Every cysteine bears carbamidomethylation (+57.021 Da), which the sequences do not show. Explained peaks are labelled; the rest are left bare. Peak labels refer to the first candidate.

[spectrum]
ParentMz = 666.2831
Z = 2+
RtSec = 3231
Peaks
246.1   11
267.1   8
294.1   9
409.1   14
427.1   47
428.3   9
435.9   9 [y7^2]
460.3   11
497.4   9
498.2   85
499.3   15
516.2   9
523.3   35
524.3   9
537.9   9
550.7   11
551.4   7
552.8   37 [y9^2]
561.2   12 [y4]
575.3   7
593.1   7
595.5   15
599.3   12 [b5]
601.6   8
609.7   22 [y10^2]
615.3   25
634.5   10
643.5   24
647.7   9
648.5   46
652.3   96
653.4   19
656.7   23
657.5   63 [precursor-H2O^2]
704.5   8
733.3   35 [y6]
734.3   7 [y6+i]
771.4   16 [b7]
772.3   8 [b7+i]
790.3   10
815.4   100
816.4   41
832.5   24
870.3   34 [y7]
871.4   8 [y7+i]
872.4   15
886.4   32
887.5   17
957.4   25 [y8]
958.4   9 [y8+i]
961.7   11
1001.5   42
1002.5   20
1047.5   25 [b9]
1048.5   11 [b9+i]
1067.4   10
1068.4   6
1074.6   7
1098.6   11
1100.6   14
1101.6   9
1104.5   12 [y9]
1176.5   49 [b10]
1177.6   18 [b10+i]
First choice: LNFSHGDFEEH (0.90)
Formula: C59H78N16O20; Theoretical neutral mass: 1330.5578 Da; Precursor mass error: -4.6 ppm; Matched intensity: 30%; Taxon: Bacillus subtilis; Precursor neutral mass: 1330.552 Da

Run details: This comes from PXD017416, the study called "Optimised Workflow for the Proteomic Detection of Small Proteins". This one is from Bacillus subtilis subsp. subtilis str. 168. Conditions of this sample: strain: 168 trp+; material: cells; extract: trypsin digest; method: LTQ Orbitrap Elite, CID. The digestion used trypsin. Fragment ions were generated by CID. Low-resolution MS/MS; allow 0.5 m/z on fragment masses.